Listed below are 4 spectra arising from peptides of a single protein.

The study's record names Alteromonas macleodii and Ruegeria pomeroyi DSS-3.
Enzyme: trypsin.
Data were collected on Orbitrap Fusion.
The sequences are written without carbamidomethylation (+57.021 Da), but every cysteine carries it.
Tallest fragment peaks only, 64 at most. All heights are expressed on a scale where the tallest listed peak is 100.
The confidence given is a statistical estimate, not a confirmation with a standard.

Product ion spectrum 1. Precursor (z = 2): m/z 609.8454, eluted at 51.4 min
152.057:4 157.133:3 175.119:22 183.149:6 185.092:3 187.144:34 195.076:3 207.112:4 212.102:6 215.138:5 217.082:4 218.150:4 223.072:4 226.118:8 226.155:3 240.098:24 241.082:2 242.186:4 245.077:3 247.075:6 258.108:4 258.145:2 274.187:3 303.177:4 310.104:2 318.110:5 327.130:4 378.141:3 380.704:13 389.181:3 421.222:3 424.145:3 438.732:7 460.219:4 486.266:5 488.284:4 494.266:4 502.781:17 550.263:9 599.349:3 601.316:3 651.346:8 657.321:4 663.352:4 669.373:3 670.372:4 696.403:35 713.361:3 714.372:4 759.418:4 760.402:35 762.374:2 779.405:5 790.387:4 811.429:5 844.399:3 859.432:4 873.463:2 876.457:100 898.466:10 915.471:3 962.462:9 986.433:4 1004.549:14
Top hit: TIKPQYALER, firm, 99%
Peak labels:
152.057 4 n/a
157.133 3 n/a
175.119 22 y1
183.149 6 n/a
185.092 3 n/a
187.144 34 a2
195.076 3 n/a
207.112 4 n/a
212.102 6 n/a
215.138 5 b2
217.082 4 n/a
218.150 4 n/a
223.072 4 n/a
226.118 8 internal PQ
226.155 3 internal KP
240.098 24 n/a
241.082 2 n/a
242.186 4 internal IK
245.077 3 n/a
247.075 6 n/a
258.108 4 n/a
258.145 2 n/a
274.187 3 n/a
303.177 4 n/a
310.104 2 n/a
318.110 5 n/a
327.130 4 n/a
378.141 3 n/a
380.704 13 n/a
389.181 3 internal PQY
421.222 3 n/a
424.145 3 n/a
438.732 7 y7++
460.219 4 internal PQYA
486.266 5 n/a
488.284 4 y4
494.266 4 y8-NH3++
502.781 17 y8++
550.263 9 n/a
599.349 3 n/a
601.316 3 n/a
651.346 8 y5
657.321 4 n/a
663.352 4 n/a
669.373 3 n/a
670.372 4 n/a
696.403 35 n/a
713.361 3 n/a
714.372 4 n/a
759.418 4 n/a
760.402 35 n/a
762.374 2 y6-NH3
779.405 5 y6
790.387 4 n/a
811.429 5 n/a
844.399 3 n/a
859.432 4 y7-NH3
873.463 2 n/a
876.457 100 y7
898.466 10 n/a
915.471 3 n/a
962.462 9 n/a
986.433 4 n/a
1004.549 14 y8

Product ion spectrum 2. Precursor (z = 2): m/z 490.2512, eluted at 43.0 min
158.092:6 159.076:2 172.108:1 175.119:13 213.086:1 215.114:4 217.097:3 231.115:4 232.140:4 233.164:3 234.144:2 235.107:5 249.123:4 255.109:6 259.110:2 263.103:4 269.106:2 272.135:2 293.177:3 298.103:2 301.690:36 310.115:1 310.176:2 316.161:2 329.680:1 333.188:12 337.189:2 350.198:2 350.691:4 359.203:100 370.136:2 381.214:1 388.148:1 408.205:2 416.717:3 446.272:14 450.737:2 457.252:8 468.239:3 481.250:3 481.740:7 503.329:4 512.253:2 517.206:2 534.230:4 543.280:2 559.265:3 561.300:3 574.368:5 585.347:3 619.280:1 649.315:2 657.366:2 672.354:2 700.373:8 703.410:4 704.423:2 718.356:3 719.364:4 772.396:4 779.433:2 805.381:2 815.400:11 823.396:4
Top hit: FDDRITGR, firm, 99%
Peak labels:
158.092 6 y1-NH3
159.076 2 internal TG
172.108 1 n/a
175.119 13 y1
213.086 1 n/a
215.114 4 y2-NH3
217.097 3 n/a
231.115 4 n/a
232.140 4 y2
233.164 3 n/a
234.144 2 n/a
235.107 5 a2
249.123 4 n/a
255.109 6 n/a
259.110 2 n/a
263.103 4 b2
269.106 2 n/a
272.135 2 internal DR
293.177 3 y5-NH3++
298.103 2 n/a
301.690 36 y5++
310.115 1 n/a
310.176 2 n/a
316.161 2 y3-NH3
329.680 1 n/a
333.188 12 y3
337.189 2 n/a
350.198 2 y6-H2O++
350.691 4 y6-NH3++
359.203 100 y6++
370.136 2 n/a
381.214 1 n/a
388.148 1 n/a
408.205 2 y7-NH3++
416.717 3 y7++
446.272 14 y4
450.737 2 n/a
457.252 8 n/a
468.239 3 n/a
481.250 3 parent-H2O++
481.740 7 parent-NH3++
503.329 4 n/a
512.253 2 n/a
517.206 2 b4-NH3
534.230 4 b4
543.280 2 n/a
559.265 3 n/a
561.300 3 n/a
574.368 5 n/a
585.347 3 y5-NH3
619.280 1 n/a
649.315 2 n/a
657.366 2 n/a
672.354 2 n/a
700.373 8 y6-NH3
703.410 4 n/a
704.423 2 n/a
718.356 3 n/a
719.364 4 n/a
772.396 4 n/a
779.433 2 n/a
805.381 2 b7
815.400 11 y7-NH3
823.396 4 n/a

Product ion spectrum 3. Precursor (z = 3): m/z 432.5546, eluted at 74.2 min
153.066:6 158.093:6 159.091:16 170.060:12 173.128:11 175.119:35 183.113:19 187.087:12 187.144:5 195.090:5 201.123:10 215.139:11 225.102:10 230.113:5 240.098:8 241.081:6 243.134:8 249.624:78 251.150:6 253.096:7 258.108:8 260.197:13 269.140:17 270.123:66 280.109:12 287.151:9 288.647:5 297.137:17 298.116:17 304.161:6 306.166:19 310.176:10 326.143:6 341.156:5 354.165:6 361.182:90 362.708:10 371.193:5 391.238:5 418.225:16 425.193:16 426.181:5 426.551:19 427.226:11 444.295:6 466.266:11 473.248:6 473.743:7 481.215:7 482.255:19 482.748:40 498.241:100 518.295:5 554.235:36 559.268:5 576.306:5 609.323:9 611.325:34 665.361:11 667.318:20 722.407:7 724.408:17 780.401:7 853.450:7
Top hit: QWQELLHGER, firm, 99%
Peak labels:
153.066 6 n/a
158.093 6 y1-NH3
159.091 16 imm(W)
170.060 12 n/a
173.128 11 n/a
175.119 35 y1
183.113 19 n/a
187.087 12 n/a
187.144 5 n/a
195.090 5 n/a
201.123 10 n/a
215.139 11 internal EL-CO
225.102 10 n/a
230.113 5 internal QE-CO
240.098 8 internal QE-H2O
241.081 6 n/a
243.134 8 internal EL
249.624 78 y4++
251.150 6 internal LH
253.096 7 n/a
258.108 8 internal QE
260.197 13 n/a
269.140 17 n/a
270.123 66 n/a
280.109 12 n/a
287.151 9 a2
288.647 5 n/a
297.137 17 b2-H2O
298.116 17 b2-NH3
304.161 6 y2
306.166 19 y5++
310.176 10 n/a
326.143 6 n/a
341.156 5 n/a
354.165 6 n/a
361.182 90 y3
362.708 10 y6++
371.193 5 internal QEL
391.238 5 n/a
418.225 16 y7-H2O++
425.193 16 b3-H2O
426.181 5 b3-NH3
426.551 19 parent-H2O+++
427.226 11 y7++
444.295 6 n/a
466.266 11 n/a
473.248 6 n/a
473.743 7 n/a
481.215 7 y4-NH3
482.255 19 y8-H2O++
482.748 40 y8-NH3++
498.241 100 y4
518.295 5 n/a
554.235 36 b4-H2O
559.268 5 n/a
576.306 5 n/a
609.323 9 n/a
611.325 34 y5
665.361 11 n/a
667.318 20 b5-H2O
722.407 7 n/a
724.408 17 y6
780.401 7 b6-H2O
853.450 7 y7

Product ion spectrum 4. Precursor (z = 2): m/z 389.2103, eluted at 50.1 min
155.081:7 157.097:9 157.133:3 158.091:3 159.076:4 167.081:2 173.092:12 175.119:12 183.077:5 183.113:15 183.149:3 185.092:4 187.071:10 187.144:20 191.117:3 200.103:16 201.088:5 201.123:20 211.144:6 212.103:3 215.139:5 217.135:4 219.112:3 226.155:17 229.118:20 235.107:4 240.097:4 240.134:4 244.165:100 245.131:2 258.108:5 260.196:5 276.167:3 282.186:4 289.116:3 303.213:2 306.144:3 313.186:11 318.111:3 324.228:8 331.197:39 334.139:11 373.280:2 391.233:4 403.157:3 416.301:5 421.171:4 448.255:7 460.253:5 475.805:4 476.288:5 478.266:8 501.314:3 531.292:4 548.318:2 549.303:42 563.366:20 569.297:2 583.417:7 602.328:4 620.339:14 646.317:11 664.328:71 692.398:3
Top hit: IDAFSPK, firm, 99%
Peak labels:
155.081 7 n/a
157.097 9 internal SP-CO
157.133 3 n/a
158.091 3 n/a
159.076 4 internal DA-CO
167.081 2 internal SP-H2O
173.092 12 n/a
175.119 12 n/a
183.077 5 n/a
183.113 15 n/a
183.149 3 n/a
185.092 4 internal SP
187.071 10 internal DA
187.144 20 n/a
191.117 3 internal AF-CO
200.103 16 n/a
201.088 5 n/a
201.123 20 a2
211.144 6 n/a
212.103 3 n/a
215.139 5 n/a
217.135 4 n/a
219.112 3 internal AF
226.155 17 y2-H2O
229.118 20 b2
235.107 4 internal FS
240.097 4 n/a
240.134 4 n/a
244.165 100 y2
245.131 2 n/a
258.108 5 n/a
260.196 5 n/a
276.167 3 n/a
282.186 4 n/a
289.116 3 n/a
303.213 2 n/a
306.144 3 internal AFS
313.186 11 y3-H2O
318.111 3 n/a
324.228 8 n/a
331.197 39 y3
334.139 11 internal DAF
373.280 2 n/a
391.233 4 n/a
403.157 3 n/a
416.301 5 n/a
421.171 4 internal DAFS
448.255 7 n/a
460.253 5 y4-H2O
475.805 4 n/a
476.288 5 n/a
478.266 8 y4
501.314 3 n/a
531.292 4 y5-H2O
548.318 2 n/a
549.303 42 y5
563.366 20 n/a
569.297 2 n/a
583.417 7 n/a
602.328 4 n/a
620.339 14 n/a
646.317 11 y6-H2O
664.328 71 y6
692.398 3 n/a

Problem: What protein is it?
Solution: Acetolactate synthase (ilvB, Q3V7J4, Ruegeria pomeroyi).

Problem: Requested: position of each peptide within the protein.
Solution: FDDRITGR (283-290), IDAFSPK (291-297), TIKPQYALER (371-380), QWQELLHGER (484-493).

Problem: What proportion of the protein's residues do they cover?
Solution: They cover 35 of 583 residues (6%).